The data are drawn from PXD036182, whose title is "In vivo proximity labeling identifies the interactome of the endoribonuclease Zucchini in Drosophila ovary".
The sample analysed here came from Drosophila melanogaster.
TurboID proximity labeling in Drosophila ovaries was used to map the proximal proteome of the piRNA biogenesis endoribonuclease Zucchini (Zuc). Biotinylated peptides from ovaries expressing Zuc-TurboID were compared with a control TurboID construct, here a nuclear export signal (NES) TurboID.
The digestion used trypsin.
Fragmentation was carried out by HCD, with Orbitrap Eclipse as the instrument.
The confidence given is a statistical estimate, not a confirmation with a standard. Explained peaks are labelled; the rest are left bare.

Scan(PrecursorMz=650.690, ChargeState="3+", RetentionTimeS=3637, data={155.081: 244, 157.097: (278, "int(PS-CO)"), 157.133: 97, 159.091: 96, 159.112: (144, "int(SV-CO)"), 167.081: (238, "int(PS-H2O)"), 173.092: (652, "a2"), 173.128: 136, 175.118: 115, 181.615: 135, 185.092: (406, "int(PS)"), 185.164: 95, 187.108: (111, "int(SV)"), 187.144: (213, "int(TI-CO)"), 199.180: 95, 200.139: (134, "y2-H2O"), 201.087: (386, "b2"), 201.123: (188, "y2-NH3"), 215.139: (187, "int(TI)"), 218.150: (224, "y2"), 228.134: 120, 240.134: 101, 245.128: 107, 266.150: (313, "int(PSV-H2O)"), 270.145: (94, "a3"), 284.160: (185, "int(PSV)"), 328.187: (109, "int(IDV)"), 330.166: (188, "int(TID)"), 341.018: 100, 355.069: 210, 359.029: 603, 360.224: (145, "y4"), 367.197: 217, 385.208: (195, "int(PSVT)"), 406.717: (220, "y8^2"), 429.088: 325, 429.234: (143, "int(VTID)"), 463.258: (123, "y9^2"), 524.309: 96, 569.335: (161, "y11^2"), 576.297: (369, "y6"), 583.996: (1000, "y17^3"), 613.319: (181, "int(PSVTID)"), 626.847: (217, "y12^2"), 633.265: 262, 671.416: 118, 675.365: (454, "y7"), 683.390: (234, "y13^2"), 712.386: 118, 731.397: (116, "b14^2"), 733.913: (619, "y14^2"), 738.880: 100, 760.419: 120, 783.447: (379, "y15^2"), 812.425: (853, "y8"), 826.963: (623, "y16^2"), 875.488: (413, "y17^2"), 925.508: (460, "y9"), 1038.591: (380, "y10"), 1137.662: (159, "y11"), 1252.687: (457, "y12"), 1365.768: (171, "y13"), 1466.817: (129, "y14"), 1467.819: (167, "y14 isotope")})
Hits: {"AEPSVTIDVLLHVSEAAAK": "confident"}
PTMs: none; Formula: C86H144N22O29; Calculated monoisotopic mass: 1949.0470 Da; Matched intensity: 77%; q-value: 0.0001; Species: Drosophila melanogaster